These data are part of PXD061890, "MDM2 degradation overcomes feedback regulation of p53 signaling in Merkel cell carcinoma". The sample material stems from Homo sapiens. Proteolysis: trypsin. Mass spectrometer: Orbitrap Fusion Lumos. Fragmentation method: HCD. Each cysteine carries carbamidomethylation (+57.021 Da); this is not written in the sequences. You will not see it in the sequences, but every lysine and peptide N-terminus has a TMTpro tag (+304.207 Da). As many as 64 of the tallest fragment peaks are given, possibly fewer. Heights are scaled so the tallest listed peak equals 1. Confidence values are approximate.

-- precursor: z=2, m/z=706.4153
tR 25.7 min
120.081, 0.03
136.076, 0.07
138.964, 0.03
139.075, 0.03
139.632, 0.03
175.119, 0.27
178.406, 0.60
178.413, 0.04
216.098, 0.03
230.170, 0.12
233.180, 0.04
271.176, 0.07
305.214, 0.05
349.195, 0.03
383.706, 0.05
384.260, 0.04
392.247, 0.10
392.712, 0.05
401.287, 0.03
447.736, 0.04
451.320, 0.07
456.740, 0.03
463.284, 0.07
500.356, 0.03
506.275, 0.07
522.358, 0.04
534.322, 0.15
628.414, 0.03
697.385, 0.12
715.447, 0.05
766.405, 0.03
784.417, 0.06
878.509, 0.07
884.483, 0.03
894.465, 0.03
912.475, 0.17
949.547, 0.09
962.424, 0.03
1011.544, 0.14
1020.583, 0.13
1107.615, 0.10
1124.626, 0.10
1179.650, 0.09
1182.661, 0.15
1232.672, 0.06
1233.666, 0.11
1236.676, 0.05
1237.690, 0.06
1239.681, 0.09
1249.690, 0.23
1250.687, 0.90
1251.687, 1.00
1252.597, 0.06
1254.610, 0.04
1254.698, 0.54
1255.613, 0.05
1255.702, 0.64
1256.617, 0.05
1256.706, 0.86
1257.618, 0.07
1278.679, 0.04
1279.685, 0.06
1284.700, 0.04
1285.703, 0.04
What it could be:
1. SAAYSQVLLR	99%
Calculated monoisotopic mass: 1410.8156 Da
Matched intensity: 22%
Bond coverage: 9 of 9
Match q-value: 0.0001
From protein: HAUS augmin-like complex subunit 4 (HAUS4, Q9H6D7)
Protein's organism: Homo sapiens
Order not fixed by the main ion series: none
Fragment annotation: 136.076 = imm. Y, 175.119 = y(1), 271.176 = y(2)-NH3, 305.214 = whole tag, 384.260 = y(3)-NH3, 392.247 = b(1), 401.287 = y(3), 463.284 = b(2), 500.356 = y(4), 534.322 = b(3), 628.414 = y(5), 697.385 = b(4), 715.447 = y(6), 766.405 = b(5)-H2O, 784.417 = b(5), 878.509 = y(7), 884.483 = a(6), 894.465 = b(6)-H2O, 912.475 = b(6), 949.547 = y(8), 1011.544 = b(7), 1020.583 = y(9), 1124.626 = b(8)